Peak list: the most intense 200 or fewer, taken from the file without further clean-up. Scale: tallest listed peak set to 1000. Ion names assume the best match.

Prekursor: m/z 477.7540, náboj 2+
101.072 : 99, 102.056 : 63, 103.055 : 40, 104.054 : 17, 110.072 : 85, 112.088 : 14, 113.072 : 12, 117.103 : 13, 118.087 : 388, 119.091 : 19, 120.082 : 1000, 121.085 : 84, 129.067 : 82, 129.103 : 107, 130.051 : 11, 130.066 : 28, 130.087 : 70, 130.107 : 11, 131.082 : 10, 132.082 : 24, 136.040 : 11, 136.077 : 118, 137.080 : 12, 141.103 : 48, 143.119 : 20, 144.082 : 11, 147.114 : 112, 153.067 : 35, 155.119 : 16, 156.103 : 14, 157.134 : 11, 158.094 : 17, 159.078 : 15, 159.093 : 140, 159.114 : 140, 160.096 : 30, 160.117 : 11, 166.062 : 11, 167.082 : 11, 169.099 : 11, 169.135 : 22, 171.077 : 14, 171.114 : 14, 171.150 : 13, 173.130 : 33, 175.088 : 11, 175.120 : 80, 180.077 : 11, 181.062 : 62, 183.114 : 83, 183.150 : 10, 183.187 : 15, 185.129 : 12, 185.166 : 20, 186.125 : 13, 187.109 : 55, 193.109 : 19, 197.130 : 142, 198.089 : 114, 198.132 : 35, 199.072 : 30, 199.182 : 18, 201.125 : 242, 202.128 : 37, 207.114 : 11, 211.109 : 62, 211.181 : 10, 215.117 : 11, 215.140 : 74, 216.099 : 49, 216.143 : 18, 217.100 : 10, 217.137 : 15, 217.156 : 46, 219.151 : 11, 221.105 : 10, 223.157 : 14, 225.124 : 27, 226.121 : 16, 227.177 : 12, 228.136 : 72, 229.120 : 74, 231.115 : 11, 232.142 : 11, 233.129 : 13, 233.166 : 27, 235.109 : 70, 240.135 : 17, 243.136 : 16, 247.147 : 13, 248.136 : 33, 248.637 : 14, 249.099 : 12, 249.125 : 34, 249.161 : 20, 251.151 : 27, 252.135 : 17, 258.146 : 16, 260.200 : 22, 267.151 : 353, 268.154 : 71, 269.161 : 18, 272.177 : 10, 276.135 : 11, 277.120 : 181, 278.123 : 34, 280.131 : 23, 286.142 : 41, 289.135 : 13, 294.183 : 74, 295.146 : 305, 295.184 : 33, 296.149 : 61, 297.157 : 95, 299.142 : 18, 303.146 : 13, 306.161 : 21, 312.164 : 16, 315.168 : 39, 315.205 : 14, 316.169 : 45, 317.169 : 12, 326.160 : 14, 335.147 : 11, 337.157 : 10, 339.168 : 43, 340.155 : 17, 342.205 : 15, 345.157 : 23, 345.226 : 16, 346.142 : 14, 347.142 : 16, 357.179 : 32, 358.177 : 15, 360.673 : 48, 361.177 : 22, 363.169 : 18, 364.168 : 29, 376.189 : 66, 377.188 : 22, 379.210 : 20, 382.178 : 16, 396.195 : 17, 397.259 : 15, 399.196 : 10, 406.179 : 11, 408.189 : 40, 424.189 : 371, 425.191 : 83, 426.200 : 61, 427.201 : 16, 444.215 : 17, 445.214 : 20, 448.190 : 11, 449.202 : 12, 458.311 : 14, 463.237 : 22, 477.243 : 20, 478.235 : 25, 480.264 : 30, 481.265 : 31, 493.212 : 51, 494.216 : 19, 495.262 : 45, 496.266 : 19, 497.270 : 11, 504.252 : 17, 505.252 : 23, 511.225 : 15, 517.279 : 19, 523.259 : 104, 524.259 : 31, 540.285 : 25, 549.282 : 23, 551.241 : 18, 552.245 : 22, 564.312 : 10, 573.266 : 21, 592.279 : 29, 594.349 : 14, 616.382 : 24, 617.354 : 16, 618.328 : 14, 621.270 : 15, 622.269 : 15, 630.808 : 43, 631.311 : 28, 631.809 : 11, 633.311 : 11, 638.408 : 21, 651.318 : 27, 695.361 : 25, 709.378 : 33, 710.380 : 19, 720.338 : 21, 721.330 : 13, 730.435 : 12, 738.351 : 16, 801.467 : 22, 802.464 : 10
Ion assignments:
118.087 y1 +V
217.156 y2 +V
295.146 b2 +FF
424.189 b3 +E
523.259 b4 +V
651.318 b5 +Q
738.351 b6 +S
406.179 b3-H2O
505.252 b4-H2O
633.311 b5-H2O
720.338 b6-H2O
721.330 b6-NH3
267.151 a2
396.195 a3
495.262 a4
297.157 int VQS-H2O
315.168 int VQS
339.168 int EVQ-H2O
357.179 int EVQ
358.177 int FEV-H2O
376.189 int FEV
444.215 int EVQS
504.252 int FEVQ
101.072 imm Q
102.056 imm E
120.082 imm F
119.091 y1 M+1
121.085 imm F M+1
268.154 a2 M+1
296.149 b2 M+1
377.188 int FEV M+1
425.191 b3 M+1
496.266 a4 M+1
497.270 a4 M+2
524.259 b4 M+1
Assignment: FFEVQSVV 99%
Calculated monoisotopic mass: 953.4858 Da | Error: +8.0 ppm | Explained intensity: 42% | Protein match: Emp24p (EMP24, Q59V63) | Location: 193-200 | Precursor neutral mass: 953.493 Da | Order not shown by the fragments: none

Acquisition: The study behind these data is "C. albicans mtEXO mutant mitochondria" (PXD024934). This sample is of Candida albicans origin. Sample details: material: isolated mitochondria; extract: FASP trypsin digest. Enzymatic digestion was performed using trypsin. Fragment spectra were generated by HCD and measured on LTQ Orbitrap Elite.